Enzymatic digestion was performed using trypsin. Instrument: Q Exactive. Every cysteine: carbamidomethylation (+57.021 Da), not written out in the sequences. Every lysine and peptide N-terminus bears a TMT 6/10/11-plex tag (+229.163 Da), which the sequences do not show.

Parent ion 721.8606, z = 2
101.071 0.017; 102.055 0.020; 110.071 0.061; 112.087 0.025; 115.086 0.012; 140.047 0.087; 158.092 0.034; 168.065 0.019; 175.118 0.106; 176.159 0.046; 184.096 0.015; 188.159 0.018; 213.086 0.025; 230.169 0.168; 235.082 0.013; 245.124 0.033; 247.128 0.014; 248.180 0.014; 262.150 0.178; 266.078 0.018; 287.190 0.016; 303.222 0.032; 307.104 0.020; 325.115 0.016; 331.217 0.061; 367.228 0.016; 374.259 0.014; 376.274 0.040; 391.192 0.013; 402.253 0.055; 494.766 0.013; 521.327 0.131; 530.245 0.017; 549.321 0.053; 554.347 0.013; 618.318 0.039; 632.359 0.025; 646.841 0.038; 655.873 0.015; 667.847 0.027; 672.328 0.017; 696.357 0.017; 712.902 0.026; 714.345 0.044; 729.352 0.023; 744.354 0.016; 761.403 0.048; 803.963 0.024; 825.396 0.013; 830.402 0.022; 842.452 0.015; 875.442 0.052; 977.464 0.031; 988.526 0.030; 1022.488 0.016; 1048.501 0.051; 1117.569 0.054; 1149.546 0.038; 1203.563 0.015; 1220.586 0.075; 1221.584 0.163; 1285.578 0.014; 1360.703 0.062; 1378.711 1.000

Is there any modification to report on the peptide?
Yes. Modification entry: oxidation on M4.

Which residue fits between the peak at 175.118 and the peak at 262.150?
Difference 87.032, in line with serine (S) (residue mass 87.032).

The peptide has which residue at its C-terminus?
R (arginine).

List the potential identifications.
TAFM[+15.9949]ENLESR
Certainty: 99%
Other possibilities: none

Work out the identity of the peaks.
m/z 102.06: immonium E
m/z 112.09: immonium R-NH3
m/z 158.09: y1-NH3
m/z 175.12: y1
m/z 230.17: cleaved tag
m/z 245.12: y2-NH3
m/z 262.15: y2
m/z 303.22: a1
m/z 331.22: b1
m/z 374.26: a2
m/z 391.19: y3
m/z 402.25: b2
m/z 521.33: a3
m/z 549.32: b3
m/z 618.32: y5
m/z 632.36: b4-CH4SO
m/z 696.36: b4
m/z 729.35: y6-H2O
m/z 761.40: b5-CH4SO
m/z 825.40: b5
m/z 830.40: y7-CH4SO
m/z 875.44: b6-CH4SO
m/z 977.46: y8-CH4SO
m/z 988.53: b7-CH4SO
m/z 1048.50: y9-CH4SO
m/z 1117.57: b8-CH4SO

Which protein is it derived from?
Uncharacterized protein (NEMVEDRAFT_v1g91061, A7RRW9), residues 23 to 32.

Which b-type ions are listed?
b1, b2, b3, b4 and b5.

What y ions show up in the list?
y1, y2, y3 and y5.